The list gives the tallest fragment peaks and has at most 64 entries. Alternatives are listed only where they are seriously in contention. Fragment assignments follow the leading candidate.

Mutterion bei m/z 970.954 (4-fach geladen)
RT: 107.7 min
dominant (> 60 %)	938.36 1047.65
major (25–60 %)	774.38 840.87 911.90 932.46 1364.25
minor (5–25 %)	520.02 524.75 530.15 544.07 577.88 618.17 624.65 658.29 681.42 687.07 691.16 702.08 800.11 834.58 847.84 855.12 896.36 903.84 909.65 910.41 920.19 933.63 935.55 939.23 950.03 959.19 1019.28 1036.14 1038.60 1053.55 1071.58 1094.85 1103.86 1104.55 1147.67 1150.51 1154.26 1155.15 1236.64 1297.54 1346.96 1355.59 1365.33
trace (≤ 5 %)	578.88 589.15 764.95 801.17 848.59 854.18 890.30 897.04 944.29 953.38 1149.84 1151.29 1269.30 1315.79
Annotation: 577.88 b7^2; 658.29 y5; 1019.28 y17^2; 1154.26 b17^2; 1315.79 y22^2; 1364.25 y23^2
Best match: [TMT6plex]-AQDFYNWPDESFDEMDSTLAVQQYIQQNIR, 90%
Modifications: a TMT 6/10/11-plex tag on the N-terminus
Elemental formula: C169[13C]4H251N42[15N]O57S
Matched intensity: 13%
Backbone bonds with an ion: 5 of 29
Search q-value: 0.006
Protein: MOB-like protein phocein (Mob4, Q6PEB6)

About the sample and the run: Organism(s): Mus musculus. Enzyme: trypsin. Note that fragmentation was by CID. Low-resolution MS/MS; allow 0.5 m/z on fragment masses.